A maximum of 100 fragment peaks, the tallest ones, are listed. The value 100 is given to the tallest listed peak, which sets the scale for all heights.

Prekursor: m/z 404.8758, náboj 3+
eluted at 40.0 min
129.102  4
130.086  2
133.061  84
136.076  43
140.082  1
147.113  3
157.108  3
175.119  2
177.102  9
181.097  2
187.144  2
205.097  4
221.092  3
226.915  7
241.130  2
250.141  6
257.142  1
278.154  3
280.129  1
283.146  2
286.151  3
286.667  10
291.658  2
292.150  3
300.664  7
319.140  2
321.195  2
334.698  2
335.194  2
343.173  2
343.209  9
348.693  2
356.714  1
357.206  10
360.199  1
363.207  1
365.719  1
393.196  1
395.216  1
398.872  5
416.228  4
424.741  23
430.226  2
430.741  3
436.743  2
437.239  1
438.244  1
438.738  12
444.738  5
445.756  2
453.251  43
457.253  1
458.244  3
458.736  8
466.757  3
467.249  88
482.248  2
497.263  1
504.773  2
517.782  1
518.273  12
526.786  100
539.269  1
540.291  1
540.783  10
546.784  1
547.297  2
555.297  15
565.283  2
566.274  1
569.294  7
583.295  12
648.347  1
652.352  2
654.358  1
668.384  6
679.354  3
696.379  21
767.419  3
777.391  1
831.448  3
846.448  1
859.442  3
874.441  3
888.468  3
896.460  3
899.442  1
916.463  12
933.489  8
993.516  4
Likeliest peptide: RQ[+0.9840]GRTLYGFGG (prob. 99%)
Mods: deamidation on Q2 | Elemental formula: C53H81N17O16 | Monoisotopic mass: 1211.6047 Da | Error: +0.7 ppm | Intensity explained: 53% | Backbone bonds with an ion: 9 of 10 | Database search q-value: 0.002
Labelled peaks:
467.249 → b8++
133.061 → y2
136.076 → imm(Y)
696.379 → b6-NH3
583.295 → b5-NH3
916.463 → b8-NH3
438.738 → b7++
357.206 → b6++
540.783 → b9++
177.102 → internal GF-CO
458.736 → b8-NH3++
933.489 → b8
300.664 → b5++
569.294 → b10++
250.141 → b4++
398.872 → parent-H2O+++
205.097 → internal GF
859.442 → b7-NH3
292.150 → b5-NH3++
221.092 → internal YG
286.151 → b2
458.244 → b8-H2O++
482.248 → b4-NH3
348.693 → b6-NH3++
430.226 → b7-NH3++
319.140 → y4-H2O
343.173 → b3
291.658 → b5-H2O++
280.129 → y3

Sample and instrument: Proteolysis was carried out with trypsin. Fragmentation: HCD; instrument: Orbitrap Exploris 480.